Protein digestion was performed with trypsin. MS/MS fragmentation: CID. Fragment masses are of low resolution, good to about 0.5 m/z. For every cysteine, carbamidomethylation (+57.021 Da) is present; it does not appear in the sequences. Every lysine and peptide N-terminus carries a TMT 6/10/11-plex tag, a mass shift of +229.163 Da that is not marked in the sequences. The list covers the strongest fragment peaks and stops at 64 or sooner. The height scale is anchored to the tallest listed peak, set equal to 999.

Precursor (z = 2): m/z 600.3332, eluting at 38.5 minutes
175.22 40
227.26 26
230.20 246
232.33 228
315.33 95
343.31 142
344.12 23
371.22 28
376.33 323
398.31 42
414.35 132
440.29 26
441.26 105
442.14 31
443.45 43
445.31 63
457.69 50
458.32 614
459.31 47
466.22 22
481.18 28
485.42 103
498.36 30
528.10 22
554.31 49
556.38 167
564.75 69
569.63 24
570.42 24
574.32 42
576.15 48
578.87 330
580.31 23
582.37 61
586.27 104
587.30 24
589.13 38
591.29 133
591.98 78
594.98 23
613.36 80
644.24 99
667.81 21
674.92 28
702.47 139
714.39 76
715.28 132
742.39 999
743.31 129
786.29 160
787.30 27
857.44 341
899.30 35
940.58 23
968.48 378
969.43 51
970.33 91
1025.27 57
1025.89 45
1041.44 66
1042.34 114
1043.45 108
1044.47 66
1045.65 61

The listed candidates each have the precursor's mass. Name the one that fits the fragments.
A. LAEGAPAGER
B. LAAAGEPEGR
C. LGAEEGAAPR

The answer is B. Matched ions (b and y): 6 for A, 16 for B and 6 for C.

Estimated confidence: secure, 99%
Interpreted peaks:
175.22,y1
232.33,y2
458.32,y4
644.24,y6
715.28,y7
786.29,y8
857.44,y9
343.31,b1
414.35,b2
485.42,b3
556.38,b4
613.36,b5
742.39,b6
968.48,b8
440.29,y4-H2O
441.26,y4-NH3
315.33,a1
940.58,a8
591.29,p-H2O++
442.14,y4-NH3 M+1
459.31,y4 M+1
743.31,b6 M+1
787.30,y8 M+1
969.43,b8 M+1